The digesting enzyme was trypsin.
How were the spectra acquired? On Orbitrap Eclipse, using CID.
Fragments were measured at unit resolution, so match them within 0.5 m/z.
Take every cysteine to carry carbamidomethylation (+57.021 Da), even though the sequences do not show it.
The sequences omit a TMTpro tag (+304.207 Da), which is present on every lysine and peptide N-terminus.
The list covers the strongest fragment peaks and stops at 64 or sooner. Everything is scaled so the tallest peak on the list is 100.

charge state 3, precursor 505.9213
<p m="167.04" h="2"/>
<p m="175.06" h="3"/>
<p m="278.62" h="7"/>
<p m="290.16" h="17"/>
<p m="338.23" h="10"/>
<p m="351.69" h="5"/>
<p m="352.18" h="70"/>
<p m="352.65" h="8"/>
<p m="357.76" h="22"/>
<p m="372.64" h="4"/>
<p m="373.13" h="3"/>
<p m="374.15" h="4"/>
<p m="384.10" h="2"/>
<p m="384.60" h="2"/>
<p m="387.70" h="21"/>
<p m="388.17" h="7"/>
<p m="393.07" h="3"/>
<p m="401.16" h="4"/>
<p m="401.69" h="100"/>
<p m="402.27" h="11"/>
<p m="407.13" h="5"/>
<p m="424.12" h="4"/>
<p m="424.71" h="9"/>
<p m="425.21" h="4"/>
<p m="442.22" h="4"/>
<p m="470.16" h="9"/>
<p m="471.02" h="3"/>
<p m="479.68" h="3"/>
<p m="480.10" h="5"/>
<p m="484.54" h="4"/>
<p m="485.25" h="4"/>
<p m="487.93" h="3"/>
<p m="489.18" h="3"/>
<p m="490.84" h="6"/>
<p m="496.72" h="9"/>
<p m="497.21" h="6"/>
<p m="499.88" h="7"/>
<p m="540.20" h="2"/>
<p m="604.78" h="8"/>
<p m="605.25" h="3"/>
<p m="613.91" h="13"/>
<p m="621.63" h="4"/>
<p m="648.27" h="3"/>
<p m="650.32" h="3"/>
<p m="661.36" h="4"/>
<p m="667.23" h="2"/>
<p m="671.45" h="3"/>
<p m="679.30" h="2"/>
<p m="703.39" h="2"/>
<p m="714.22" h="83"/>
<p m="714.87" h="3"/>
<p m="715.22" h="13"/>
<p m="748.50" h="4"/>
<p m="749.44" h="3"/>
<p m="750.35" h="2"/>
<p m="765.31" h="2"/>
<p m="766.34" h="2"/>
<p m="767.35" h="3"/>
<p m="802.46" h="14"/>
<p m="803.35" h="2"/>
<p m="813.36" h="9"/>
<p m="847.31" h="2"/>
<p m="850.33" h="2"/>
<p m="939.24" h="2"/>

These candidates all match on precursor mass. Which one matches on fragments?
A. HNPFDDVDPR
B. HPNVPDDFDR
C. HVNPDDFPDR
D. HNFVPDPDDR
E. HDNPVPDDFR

It is D, HNFVPDPDDR. For the b and y ions, the match counts are 5 for A, 9 for B, 6 for C, 14 for D and 7 for E.

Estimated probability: 0.99
Identified fragments: 175.06 is y1+ | 290.16 is y2+ | 352.18 is b3++ | 357.76 is y6++ | 401.69 is b4++ | 442.22 is b1+ | 604.78 is b8-H2O++ | 613.91 is b8++ | 671.45 is b9++ | 703.39 is b3+ | 714.22 is y6+ | 802.46 is b4+ | 803.35 is b4+ M+1 | 813.36 is y7+